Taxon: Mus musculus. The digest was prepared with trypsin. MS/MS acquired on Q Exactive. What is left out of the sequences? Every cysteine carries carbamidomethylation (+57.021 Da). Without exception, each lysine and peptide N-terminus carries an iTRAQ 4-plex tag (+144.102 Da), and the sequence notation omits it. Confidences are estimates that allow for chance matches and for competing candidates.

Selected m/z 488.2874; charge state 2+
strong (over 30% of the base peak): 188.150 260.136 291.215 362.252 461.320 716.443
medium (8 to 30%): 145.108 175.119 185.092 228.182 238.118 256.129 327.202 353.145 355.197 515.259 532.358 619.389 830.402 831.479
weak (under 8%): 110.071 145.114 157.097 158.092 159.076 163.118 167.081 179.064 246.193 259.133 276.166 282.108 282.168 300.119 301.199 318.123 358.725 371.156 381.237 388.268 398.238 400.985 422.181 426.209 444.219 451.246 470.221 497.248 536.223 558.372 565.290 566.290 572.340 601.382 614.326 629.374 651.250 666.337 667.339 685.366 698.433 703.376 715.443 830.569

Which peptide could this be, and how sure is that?
  DPSAVAK, probability 99%

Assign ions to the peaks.
291.215 = y1, 362.252 = y2, 461.320 = y3, 532.358 = y4, 619.389 = y5, 716.443 = y6, 358.725 = y6++, 260.136 = b1, 444.219 = b3, 515.259 = b4, 614.326 = b5, 685.366 = b6, 601.382 = y5-H2O, 698.433 = y6-H2O, 426.209 = b3-H2O, 497.248 = b4-H2O, 157.097 = internal-PS-CO, 159.076 = internal-SA, 167.081 = internal-PS-H2O, 185.092 = internal-PS, 238.118 = internal-PSA-H2O, 256.129 = internal-PSA, 355.197 = internal-PSAV, 145.108 = intact tag

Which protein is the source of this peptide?
Glucose-6-phosphate isomerase (Gpi, P06745), residues 235 to 241 (shared; other genes: 1).

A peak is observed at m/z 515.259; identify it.
Peak m/z 515.259 -> b4: the first 4 residues (DPSA), charge 1+.